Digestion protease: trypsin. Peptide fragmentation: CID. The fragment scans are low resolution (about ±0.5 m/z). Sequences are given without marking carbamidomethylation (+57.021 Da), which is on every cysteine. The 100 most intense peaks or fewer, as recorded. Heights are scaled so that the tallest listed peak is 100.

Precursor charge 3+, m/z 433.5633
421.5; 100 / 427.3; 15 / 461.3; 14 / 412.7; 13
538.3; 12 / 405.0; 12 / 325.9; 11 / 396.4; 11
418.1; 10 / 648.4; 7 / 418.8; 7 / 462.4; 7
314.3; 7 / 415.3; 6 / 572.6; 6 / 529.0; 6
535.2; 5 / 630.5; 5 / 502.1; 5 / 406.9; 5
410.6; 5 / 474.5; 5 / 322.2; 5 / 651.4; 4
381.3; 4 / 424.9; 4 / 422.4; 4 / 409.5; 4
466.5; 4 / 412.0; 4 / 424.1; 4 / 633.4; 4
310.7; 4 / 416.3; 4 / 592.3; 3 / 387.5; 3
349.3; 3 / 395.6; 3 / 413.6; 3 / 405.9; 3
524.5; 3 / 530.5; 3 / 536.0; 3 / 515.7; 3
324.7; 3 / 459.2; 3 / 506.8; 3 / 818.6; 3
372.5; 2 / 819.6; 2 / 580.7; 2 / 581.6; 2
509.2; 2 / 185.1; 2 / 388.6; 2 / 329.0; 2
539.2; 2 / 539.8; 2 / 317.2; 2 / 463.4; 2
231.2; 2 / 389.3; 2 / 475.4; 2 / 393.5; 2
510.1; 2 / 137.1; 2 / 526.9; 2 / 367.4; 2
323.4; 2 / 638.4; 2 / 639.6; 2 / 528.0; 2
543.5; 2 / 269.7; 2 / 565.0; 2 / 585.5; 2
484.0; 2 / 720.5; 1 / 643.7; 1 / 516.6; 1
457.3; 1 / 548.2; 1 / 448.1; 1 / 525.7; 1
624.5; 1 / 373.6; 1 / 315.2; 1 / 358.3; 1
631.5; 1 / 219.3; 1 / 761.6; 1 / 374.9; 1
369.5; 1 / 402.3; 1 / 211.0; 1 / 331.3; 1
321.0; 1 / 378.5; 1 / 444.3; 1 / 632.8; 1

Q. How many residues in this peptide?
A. Residues: 10.

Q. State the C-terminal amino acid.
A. R, that is, arginine.

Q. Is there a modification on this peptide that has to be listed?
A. No modification to report.

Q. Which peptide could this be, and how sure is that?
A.
1. DKQYLITDFR	99%

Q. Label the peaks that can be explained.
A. 322.2 = y2, 381.3 = b6++, 535.2 = b4, 538.3 = y4, 539.2 = y4 M+1, 648.4 = b5, 651.4 = y5